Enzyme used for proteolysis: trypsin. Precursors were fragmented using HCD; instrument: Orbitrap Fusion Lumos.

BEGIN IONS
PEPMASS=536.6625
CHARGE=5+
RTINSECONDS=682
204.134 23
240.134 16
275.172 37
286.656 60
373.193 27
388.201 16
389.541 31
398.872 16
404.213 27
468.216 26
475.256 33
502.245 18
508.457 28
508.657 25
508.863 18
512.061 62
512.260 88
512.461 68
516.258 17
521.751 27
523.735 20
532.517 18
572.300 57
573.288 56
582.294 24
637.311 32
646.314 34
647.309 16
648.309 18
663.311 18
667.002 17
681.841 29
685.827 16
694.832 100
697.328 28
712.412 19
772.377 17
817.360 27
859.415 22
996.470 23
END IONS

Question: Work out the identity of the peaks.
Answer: 204.134 -> y2, 275.172 -> y3, 404.213 -> y4, 475.256 -> y5, 572.300 -> y6, 286.656 -> y6^2, 772.377 -> y8, 859.415 -> y9, 996.470 -> y10, 582.294 -> b10^2, 646.314 -> b11^2, 694.832 -> b12^2, 516.258 -> b14^3, 468.216 -> b8-H2O^2, 573.288 -> b10-H2O^2, 637.311 -> b11-H2O^2, 685.827 -> b12-H2O^2

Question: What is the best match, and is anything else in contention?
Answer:
* EDKEGKHEPLQPSAHHSAEPAEAGK	high